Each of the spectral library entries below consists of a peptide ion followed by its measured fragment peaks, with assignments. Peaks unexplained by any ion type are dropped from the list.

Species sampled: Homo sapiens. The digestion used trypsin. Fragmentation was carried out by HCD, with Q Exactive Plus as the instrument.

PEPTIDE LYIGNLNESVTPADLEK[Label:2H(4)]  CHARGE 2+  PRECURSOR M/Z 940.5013
151.138 ... 9 [y1]; 169.097 ... 4 [int(PA)]; 171.113 ... 8 [int(IG)]; 172.073 ... 7 [int(GN)]; 199.107 ... 6 [int(TP)];
200.139 ... 6 [int(NL-CO)]; 228.134 ... 6 [int(NL)]; 244.094 ... 6 [int(NE)]; 249.160 ... 82 [a2]; 262.170 ... 5 [y2-H2O];
277.155 ... 75 [b2]; 280.181 ... 8 [y2]; 284.123 ... 12 [int(PAD)]; 285.157 ... 30 [int(IGN)]; 334.179 ... 5 [int(YIG)];
385.172 ... 5 [int(TPAD)]; 390.239 ... 7 [b3]; 393.265 ... 13 [y3]; 397.211 ... 7 [int(PADL)]; 398.238 ... 11 [int(IGNL)];
447.262 ... 4 [b4]; 448.219 ... 6 [int(YIGN)]; 526.253 ... 14 [int(PADLE)]; 533.312 ... 4 [a5]; 544.274 ... 21 [b5-NH3];
561.302 ... 9 [b5]; 657.360 ... 5 [b6-NH3]; 674.390 ... 11 [b6]; 676.383 ... 100 [y6]; 777.431 ... 53 [y7];
963.532 ... 43 [y9]; 1074.558 ... 7 [y10-H2O]; 1092.577 ... 27 [y10]; 1189.592 ... 9 [y11-NH3]; 1206.615 ... 61 [y11];
1319.698 ... 13 [y12]; 1433.754 ... 13 [y13]; 1473.751 ... 8 [y14-NH3]; 1490.764 ... 38 [y14]
Probability: 99%

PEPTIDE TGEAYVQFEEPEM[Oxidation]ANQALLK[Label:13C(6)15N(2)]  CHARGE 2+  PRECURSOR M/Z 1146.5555
159.076 ... 13 [b2]; 173.090 ... 6 [int(EA-CO)]; 185.127 ... 9 [int(AL)]; 187.071 ... 7 [int(GE)]; 201.087 ... 19 [int(EA)];
207.113 ... 9 [int(AY-CO)]; 227.104 ... 6 [int(EP)]; 228.134 ... 15 [int(VQ)]; 235.108 ... 16 [int(AY)]; 235.144 ... 7 [int(YV-CO)];
258.108 ... 20 [int(GEA)]; 259.108 ... 6 [int(FE-H2O)]; 263.138 ... 8 [int(YV)]; 268.210 ... 16 [y2]; 277.118 ... 6 [int(FE)];
288.119 ... 46 [b3]; 334.175 ... 10 [int(AYV)]; 341.145 ... 14 [b4-H2O]; 359.157 ... 63 [b4]; 374.138 ... 10 [int(PEM[Oxidation])];
381.295 ... 8 [y3]; 391.200 ... 7 [int(YVQ)]; 405.175 ... 8 [int(QFE)]; 406.161 ... 22 [int(FEE)]; 421.172 ... 6 [int(GEAY)];
452.333 ... 13 [y4]; 494.225 ... 30 [a5]; 504.209 ... 34 [b5-H2O]; 522.218 ... 55 [b5]; 580.392 ... 9 [y5];
593.292 ... 15 [a6]; 603.283 ... 17 [b6-H2O]; 621.288 ... 37 [b6]; 687.275 ... 9 [int(PEM[Oxidation]ANQ)]; 694.430 ... 15 [y6];
731.339 ... 10 [b7-H2O]; 732.318 ... 8 [b7-NH3]; 749.345 ... 12 [b7]; 765.469 ... 16 [y7]; 878.393 ... 6 [b8-H2O];
896.418 ... 13 [b8]; 912.503 ... 10 [y8]; 1025.470 ... 8 [b9]; 1074.609 ... 48 [y10-CH4SO]; 1138.605 ... 100 [y10];
1249.625 ... 6 [y11-H2O]; 1267.647 ... 33 [y11]; 1332.697 ... 23 [y12-CH4SO]; 1378.664 ... 6 [y12-H2O]; 1396.693 ... 36 [y12];
1479.756 ... 26 [y13-CH4SO]; 1480.764 ... 27 [y13-CH4SO isotope]; 1526.751 ... 6 [y13-NH3]; 1543.753 ... 49 [y13]; 1607.823 ... 18 [y14-CH4SO];
1653.794 ... 7 [y14-H2O]; 1654.799 ... 21 [y14-NH3]; 1671.831 ... 29 [y14]; 1770.889 ... 16 [y15]
Probability: 99%

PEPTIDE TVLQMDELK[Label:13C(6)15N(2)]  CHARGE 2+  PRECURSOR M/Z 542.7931
137.117 ... 3 [y1-H2O]; 155.129 ... 4 [y1]; 173.129 ... 100 [a2]; 201.124 ... 29 [b2]; 242.150 ... 10 [int(LQ)];
245.077 ... 4 [int(DE)]; 247.076 ... 1 [int(MD)]; 268.211 ... 6 [y2]; 314.208 ... 2 [b3]; 358.107 ... 2 [int(MDE-H2O)];
358.162 ... 2 [int(DEL)]; 373.191 ... 1 [int(LQM)]; 376.118 ... 5 [int(MDE)]; 377.189 ... 1 [y6-H2O^2+]; 379.244 ... 3 [y3-H2O];
397.254 ... 4 [y3]; 442.735 ... 1 [y7^2+]; 488.218 ... 1 [int(LQMD)]; 489.205 ... 3 [int(MDEL)]; 504.176 ... 3 [int(QMDE)];
512.282 ... 6 [y4]; 643.322 ... 19 [y5]; 753.370 ... 5 [y6-H2O]; 754.355 ... 12 [y6-NH3]; 771.381 ... 13 [y6];
884.465 ... 41 [y7]; 983.534 ... 2 [y8]
Probability: 99%